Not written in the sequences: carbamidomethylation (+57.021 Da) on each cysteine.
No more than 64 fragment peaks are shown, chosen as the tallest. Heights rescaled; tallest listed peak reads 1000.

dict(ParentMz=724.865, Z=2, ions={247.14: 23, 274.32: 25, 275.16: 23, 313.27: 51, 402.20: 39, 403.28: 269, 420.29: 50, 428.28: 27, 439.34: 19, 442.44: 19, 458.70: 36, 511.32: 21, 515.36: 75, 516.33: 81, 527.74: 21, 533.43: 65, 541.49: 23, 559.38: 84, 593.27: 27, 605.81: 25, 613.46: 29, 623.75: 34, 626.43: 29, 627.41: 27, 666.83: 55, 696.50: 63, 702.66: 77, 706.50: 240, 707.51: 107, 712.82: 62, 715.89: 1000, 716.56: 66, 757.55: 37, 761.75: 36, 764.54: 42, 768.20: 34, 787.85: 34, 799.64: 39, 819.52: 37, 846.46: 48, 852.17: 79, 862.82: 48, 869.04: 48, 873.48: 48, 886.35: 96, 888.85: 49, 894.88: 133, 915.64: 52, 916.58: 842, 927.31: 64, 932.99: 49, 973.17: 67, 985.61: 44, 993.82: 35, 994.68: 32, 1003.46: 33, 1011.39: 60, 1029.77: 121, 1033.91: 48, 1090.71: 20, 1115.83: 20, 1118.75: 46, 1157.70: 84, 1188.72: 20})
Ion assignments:
b2-H2O	274.32
y3	313.27
b3-H2O	402.20
b3-NH3	403.28
b3	420.29
y4	428.28
b4-NH3	516.33
b4	533.43
y5	559.38
b5-NH3	613.46
y6	706.50
y6 iso1	707.51
parent-H2O++	715.89
y7	819.52
b7-NH3	873.48
y8	916.58
y9	1029.77
y10	1157.70
Rank 1: QYQLPLFMDGAR[+10.0083] (0.99)
Monoisotopic mass: 1447.7157 Da
Backbone bonds with an ion: 8 of 11
Neutral mass: 1447.715 Da
Residues the ladder does not order: Q1-Y2, G10-R12

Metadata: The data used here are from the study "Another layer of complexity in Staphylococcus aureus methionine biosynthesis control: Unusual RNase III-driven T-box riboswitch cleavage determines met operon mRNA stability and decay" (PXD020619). Species sampled: Staphylococcus aureus subsp. aureus str. Newman. Sample details: strain: Newman; material: cells; medium: chemically defined medium without methionine; treatment: methionine addition after methionine deprivation; dose: 10 mM methionine. The proteins had been digested by trypsin. The fragment scans are low resolution (about ±0.5 m/z).